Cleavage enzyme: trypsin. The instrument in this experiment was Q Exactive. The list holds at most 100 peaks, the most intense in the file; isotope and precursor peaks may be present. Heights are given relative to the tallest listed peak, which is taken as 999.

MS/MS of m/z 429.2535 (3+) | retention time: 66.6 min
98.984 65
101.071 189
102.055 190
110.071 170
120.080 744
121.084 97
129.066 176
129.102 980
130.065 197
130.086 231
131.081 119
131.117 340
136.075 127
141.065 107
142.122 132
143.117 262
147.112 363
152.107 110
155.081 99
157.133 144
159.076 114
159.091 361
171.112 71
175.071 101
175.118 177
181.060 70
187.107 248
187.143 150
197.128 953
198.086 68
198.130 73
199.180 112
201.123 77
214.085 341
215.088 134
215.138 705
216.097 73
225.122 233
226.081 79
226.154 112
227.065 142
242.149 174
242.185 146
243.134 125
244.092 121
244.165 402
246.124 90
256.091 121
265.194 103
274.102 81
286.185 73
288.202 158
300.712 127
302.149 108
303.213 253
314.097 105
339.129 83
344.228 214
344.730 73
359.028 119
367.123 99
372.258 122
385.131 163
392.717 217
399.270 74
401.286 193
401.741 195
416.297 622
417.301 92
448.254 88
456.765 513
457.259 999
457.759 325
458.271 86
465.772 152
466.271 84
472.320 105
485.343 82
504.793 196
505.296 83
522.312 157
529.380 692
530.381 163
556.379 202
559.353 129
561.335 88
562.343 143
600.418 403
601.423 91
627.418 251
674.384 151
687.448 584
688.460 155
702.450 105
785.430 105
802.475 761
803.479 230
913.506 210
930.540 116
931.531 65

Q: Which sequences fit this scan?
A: ELLQDSALIRK
Estimated confidence: 0.99

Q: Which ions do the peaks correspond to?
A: y1 = 147.11, y2 = 303.21, y3 = 416.30, y4 = 529.38, y4^2 = 265.19, y5 = 600.42, y5^2 = 300.71, y6 = 687.45, y6^2 = 344.23, y7 = 802.48, y7^2 = 401.74, y8 = 930.54, y8^2 = 465.77, y9^2 = 522.31, b2 = 243.13, y1-H2O = 129.10, y1-NH3 = 130.09, y2-NH3 = 286.19, y3-NH3 = 399.27, y8-NH3 = 913.51, y8-H2O^2 = 456.77, y8-NH3^2 = 457.26, b2-H2O = 225.12, a1 = 102.06, a2 = 215.14, DSA-H2O internal = 256.09, DSA internal = 274.10, imm(Q) = 101.07, y6^2 13C = 344.73, y3 13C = 417.30, y8-NH3^2 13C = 457.76, y8^2 13C = 466.27, y4 13C = 530.38, y5 13C = 601.42, y7 13C = 803.48